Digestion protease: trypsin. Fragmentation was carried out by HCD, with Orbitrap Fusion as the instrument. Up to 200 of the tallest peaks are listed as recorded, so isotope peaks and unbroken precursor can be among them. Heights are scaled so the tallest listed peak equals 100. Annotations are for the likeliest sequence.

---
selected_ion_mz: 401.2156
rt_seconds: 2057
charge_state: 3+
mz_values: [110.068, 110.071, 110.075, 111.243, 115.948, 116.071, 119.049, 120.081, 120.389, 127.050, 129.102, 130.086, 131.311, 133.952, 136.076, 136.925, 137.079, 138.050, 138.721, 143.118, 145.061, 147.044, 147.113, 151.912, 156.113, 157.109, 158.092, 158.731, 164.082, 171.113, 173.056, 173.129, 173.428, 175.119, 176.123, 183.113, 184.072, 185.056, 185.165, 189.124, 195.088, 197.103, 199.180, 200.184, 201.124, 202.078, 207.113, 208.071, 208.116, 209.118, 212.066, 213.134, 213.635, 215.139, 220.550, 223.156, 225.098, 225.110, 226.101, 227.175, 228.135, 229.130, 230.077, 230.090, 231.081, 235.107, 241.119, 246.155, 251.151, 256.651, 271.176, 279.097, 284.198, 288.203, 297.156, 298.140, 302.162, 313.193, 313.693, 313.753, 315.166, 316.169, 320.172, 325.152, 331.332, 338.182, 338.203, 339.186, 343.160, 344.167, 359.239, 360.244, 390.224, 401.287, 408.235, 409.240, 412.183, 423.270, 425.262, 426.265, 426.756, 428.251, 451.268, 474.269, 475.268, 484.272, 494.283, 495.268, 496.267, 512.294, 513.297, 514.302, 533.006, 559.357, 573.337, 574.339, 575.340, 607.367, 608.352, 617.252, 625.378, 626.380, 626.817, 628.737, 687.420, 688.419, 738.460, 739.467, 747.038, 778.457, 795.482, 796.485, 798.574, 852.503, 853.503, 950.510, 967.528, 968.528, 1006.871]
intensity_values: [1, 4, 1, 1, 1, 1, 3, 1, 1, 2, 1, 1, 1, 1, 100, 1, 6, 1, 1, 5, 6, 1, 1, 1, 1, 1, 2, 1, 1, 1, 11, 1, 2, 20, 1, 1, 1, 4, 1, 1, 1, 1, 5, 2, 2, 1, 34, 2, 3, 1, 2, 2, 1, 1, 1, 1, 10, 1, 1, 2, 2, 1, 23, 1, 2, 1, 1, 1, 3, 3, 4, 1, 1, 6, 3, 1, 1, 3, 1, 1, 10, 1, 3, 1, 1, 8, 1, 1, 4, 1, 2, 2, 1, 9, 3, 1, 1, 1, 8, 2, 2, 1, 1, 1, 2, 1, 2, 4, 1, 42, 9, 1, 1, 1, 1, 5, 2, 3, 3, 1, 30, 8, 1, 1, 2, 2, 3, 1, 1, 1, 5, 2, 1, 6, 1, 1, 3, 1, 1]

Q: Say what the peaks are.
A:
* 175.12 = y1 +R
* 288.20 = y2 +L
* 425.26 = y3 +H
* 213.13 = y3^2
* 512.29 = y4 +S
* 256.65 = y4^2
* 625.38 = y5 +I
* 313.19 = y5^2
* 738.46 = y6 +L
* 795.48 = y7 +G
* 157.11 = y1-H2O
* 158.09 = y1-NH3
* 271.18 = y2-NH3
* 408.24 = y3-NH3
* 494.28 = y4-H2O
* 495.27 = y4-NH3
* 607.37 = y5-H2O
* 608.35 = y5-NH3
* 778.46 = y7-NH3
* 143.12 = internal GL-CO
* 171.11 = internal GL
* 173.13 = internal IS-CO
* 183.11 = internal IS-H2O
* 197.10 = internal SH-CO
* 199.18 = internal LI-CO
* 201.12 = internal IS
* 223.16 = internal HL-CO
* 225.10 = internal SH
* 227.18 = internal LI
* 251.15 = internal HL
* 284.20 = internal GLI
* 320.17 = internal ISH-H2O
* 338.18 = internal ISH
* 451.27 = internal LISH
* 110.07 = imm H
* 136.08 = imm Y
* 137.08 = imm Y M+1
* 176.12 = y1 M+1
* 213.64 = y3^2 M+1
* 226.10 = internal SH M+1
* 313.69 = y5^2 M+1
* 339.19 = internal ISH M+1
* 409.24 = y3-NH3 M+1
* 426.27 = y3 M+1
* 496.27 = y4-NH3 M+1
* 513.30 = y4 M+1
* 514.30 = y4 M+2
* 626.38 = y5 M+1
* 739.47 = y6 M+1
* 796.49 = y7 M+1

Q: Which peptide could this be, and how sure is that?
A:
1. YNEGLISHLR (confidence 0.99)

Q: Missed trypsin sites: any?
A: There are none.

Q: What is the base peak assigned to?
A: The peak at m/z 136.076 belongs to imm Y, i.e. the immonium ion of tyrosine.